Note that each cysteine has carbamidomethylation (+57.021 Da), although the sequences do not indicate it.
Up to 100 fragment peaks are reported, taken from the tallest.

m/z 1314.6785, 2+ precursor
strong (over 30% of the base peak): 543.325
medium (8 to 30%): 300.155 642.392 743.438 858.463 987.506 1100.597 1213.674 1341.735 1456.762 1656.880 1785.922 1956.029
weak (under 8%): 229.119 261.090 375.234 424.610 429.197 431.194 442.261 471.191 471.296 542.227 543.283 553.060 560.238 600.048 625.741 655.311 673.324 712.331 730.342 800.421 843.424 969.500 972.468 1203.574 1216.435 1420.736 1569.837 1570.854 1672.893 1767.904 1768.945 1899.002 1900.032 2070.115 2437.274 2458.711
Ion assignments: 229.119 internal LD, 261.090 b2, 300.155 internal LDA, 375.234 y3, 431.194 internal MLDA, 471.191 b4-H2O, 542.227 b5-H2O, 543.325 y5, 560.238 b5, 642.392 y6, 655.311 b6-H2O, 673.324 b6, 712.331 b7-H2O, 730.342 b7, 743.438 y7, 843.424 b8, 858.463 y8, 969.500 y9-H2O, 972.468 b9, 987.506 y9, 1100.597 y10, 1213.674 y11, 1341.735 y12, 1456.762 y13, 1569.837 y14, 1570.854 y14 M+1, 1656.880 y15, 1767.904 y16-H2O, 1785.922 y16, 1899.002 y17, 1956.029 y18
Peptide: EMLDALGLESIDQLIEDTVPASIR
Estimated confidence: very high, 99%
Calculated monoisotopic mass: 2627.3364 Da
Precursor mass error: +2.3 ppm
Share of listed intensity explained: 85%
Bond coverage: 17 of 23
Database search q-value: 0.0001
Taxon: Sparus aurata
Precursor neutral mass: 2627.342 Da
Residues the ladder does not order: E1-M2, L3-A5, P20-A21, S22-R24

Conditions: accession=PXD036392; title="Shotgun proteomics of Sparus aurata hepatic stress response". Derived from Sparus aurata. Protease for the digest: trypsin. Instrument | Q Exactive.